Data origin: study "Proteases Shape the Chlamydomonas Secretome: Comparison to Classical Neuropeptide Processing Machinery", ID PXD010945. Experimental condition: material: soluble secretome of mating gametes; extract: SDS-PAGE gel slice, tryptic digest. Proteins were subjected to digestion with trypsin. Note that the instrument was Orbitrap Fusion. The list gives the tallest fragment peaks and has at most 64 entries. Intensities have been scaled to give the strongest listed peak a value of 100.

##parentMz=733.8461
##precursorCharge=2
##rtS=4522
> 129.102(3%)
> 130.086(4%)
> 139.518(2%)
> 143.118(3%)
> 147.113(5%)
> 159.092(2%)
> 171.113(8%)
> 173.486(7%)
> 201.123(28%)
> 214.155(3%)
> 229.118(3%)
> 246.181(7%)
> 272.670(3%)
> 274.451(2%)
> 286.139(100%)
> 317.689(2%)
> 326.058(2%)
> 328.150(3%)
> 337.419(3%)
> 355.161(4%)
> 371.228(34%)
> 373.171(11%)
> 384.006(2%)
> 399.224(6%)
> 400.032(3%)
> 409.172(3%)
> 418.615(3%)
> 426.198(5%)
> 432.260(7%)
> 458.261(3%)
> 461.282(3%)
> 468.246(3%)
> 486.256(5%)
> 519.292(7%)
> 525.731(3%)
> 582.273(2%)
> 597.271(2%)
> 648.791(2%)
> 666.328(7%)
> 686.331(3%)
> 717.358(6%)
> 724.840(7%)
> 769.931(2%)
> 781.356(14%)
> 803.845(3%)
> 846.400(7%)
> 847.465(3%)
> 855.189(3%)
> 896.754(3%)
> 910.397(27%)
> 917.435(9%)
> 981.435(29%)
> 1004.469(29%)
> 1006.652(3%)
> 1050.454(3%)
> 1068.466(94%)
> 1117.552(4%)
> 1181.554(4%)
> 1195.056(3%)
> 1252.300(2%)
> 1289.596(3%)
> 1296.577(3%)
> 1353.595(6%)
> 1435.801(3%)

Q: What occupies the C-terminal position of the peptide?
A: The residue is lysine (K).

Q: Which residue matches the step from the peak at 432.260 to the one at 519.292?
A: The two peaks differ by 87.032; this matches serine (S), residue mass 87.032.

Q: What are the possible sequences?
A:
1) LGDISAEDM[Oxidation]SWVK (very strong, 99%)

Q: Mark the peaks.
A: 147.11 [y1], 246.18 [y2], 432.26 [y3], 519.29 [y4], 666.33 [y5], 781.36 [y6], 910.40 [y7], 981.44 [y8], 1068.47 [y9], 1181.55 [y10], 1296.58 [y11], 648.79 [y11++], 1353.60 [y12], 171.11 [b2], 286.14 [b3], 399.22 [b4], 486.26 [b5], 686.33 [b7], 129.10 [y1-H2O], 130.09 [y1-NH3], 717.36 [y6-CH4SO], 846.40 [y7-CH4SO], 917.44 [y8-CH4SO], 1004.47 [y9-CH4SO], 1050.45 [y9-H2O], 525.73 [y9-H2O++], 1117.55 [y10-CH4SO], 582.27 [y10-H2O++], 1289.60 [y12-CH4SO], 468.25 [b5-H2O], 143.12 [a2], 371.23 [a4], 458.26 [a5], 724.84 [prec-H2O++], 201.12 [int(IS)], 229.12 [int(DI)], 373.17 [int(GDIS)], 159.09 [immonium W]

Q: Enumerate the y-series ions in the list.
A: y1, y2, y3, y4, y5, y6, y7, y8, y9, y10, y11 and y12.

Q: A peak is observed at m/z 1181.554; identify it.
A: Ion: y10. m/z: 1181.554. Corresponds to the last 10 residues (ISAEDMSWVK), charge 1+.